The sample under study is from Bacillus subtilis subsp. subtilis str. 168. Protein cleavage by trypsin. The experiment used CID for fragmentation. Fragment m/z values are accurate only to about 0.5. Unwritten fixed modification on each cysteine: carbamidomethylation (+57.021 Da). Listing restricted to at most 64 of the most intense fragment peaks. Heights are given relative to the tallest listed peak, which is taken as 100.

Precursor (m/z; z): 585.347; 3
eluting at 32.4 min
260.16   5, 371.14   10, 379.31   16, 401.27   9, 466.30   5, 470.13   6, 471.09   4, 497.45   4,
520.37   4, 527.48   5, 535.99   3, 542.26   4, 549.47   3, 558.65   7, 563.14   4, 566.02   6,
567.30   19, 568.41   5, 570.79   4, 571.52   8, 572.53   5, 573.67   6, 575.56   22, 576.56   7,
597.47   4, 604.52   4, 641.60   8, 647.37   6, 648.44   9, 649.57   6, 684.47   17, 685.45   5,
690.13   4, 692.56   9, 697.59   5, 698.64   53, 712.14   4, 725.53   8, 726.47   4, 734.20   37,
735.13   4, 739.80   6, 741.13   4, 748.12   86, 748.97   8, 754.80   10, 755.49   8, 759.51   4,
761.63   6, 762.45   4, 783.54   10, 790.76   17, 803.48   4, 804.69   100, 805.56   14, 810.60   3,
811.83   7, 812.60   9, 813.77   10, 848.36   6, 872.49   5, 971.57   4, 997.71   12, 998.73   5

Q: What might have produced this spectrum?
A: RVDSLLVVDRQNVLK
Est. probability: 99%

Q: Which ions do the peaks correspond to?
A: 260.16 y2 | 872.49 y7 | 971.57 y8 | 535.99 y9 2+ | 692.56 y12 2+ | 371.14 b3 | 571.52 b5 | 684.47 b6 | 783.54 b7 | 997.71 b9 | 641.60 b11 2+ | 698.64 b12 2+ | 748.12 b13 2+ | 804.69 b14 2+ | 790.76 y14-H2O 2+ | 685.45 b6 iso1 | 998.73 b9 iso1

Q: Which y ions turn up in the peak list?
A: y2, y7, y8, y9 and y12.

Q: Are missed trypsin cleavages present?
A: 2 missed, following R1 and R10.

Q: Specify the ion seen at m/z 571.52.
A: m/z 571.52 is assigned as b5, that is, the first 5 residues (RVDSL), charge 1+.